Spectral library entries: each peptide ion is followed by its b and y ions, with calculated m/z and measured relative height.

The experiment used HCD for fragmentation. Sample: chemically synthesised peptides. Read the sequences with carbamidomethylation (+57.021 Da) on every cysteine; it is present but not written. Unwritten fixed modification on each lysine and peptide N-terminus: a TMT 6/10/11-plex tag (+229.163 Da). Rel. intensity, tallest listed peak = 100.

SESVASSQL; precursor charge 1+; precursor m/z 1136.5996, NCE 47
132.102, 2 y1;
317.202, 48 b1;
446.245, 100 b2;
533.277, 81 b3;
632.345, 19 b4;
703.382, 10 b5;
790.414, 2 b6

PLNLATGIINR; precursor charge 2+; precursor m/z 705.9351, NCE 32
175.119, 86 y1;
289.162, 12 y2;
327.223, 4 b1;
402.246, 8 y3;
440.307, 44 b2;
515.330, 5 y4;
554.350, 67 b3;
572.352, 30 y5;
667.434, 57 b4;
673.399, 40 y6;
738.471, 62 b5;
744.436, 66 y7;
839.519, 37 b6;
857.520, 41 y8;
896.540, 96 b7;
971.563, 75 y9;
1009.624, 100 b8;
1084.647, 41 y10;
1122.708, 48 b9;
1236.751, 65 b10

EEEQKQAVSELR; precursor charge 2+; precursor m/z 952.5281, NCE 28
175.119, 52 y1;
288.203, 100 y2;
359.213, 19 b1;
417.246, 5 y3;
488.255, 17 b2;
504.278, 16 y4;
603.346, 11 y5;
617.298, 22 b3;
644.383, 26 y9++;
651.359, 8 b7++;
674.383, 12 y6;
700.893, 11 b8++;
708.904, 19 y10++;
744.409, 5 b9++;
745.357, 7 b4;
773.425, 44 y11++;
802.442, 11 y7;
808.930, 15 b10++;
865.472, 18 b11++;
1102.615, 6 b5;
1230.673, 7 b6;
1287.758, 7 y9;
1400.779, 5 b8;
1487.811, 5 b9;
1616.853, 9 b10

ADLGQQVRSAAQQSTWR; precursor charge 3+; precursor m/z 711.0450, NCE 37
175.119, 82 y1;
301.207, 32 b1;
361.198, 15 y2;
416.234, 83 b2;
462.246, 11 y3;
529.318, 34 b3;
586.340, 36 b4;
628.351, 11 b10++;
663.870, 25 b11++;
677.337, 17 y5;
714.398, 42 b5;
727.899, 39 b12++;
791.929, 34 b13++;
801.908, 13 y14++;
805.395, 11 y6;
835.445, 20 b14++;
842.457, 22 b6;
858.450, 100 y15++;
876.432, 18 y7;
885.968, 25 b15++;
915.964, 17 y16++;
947.469, 18 y8;
979.008, 26 b16++;
1034.501, 34 y9

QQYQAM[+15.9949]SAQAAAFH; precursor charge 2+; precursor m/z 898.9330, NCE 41
156.077, 100 y1;
303.145, 22 y2;
358.180, 2 y7++;
358.229, 22 b1;
374.182, 7 y3;
445.219, 4 y4;
486.287, 32 b2;
516.257, 3 y5;
649.351, 24 b3;
715.352, 1 y7;
777.409, 36 b4;
848.446, 34 b5;
995.482, 4 b6;
1082.514, 3 b7;
1153.551, 2 b8

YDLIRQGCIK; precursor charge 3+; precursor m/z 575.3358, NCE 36
325.199, 2 y3++;
376.276, 61 y1;
393.234, 12 b1;
417.739, 2 y5++;
445.768, 31 b5++;
489.360, 32 y2;
495.789, 7 y6++;
508.260, 88 b2;
509.798, 7 b6++;
538.309, 5 b7++;
552.331, 5 y7++;
608.873, 100 y8++;
618.324, 8 b8++;
621.345, 69 b3;
649.390, 19 y3;
666.387, 27 y9++;
674.866, 5 b9++;
706.412, 51 y4;
734.429, 34 b4;
834.471, 27 y5;
890.530, 3 b5;
1348.724, 2 b9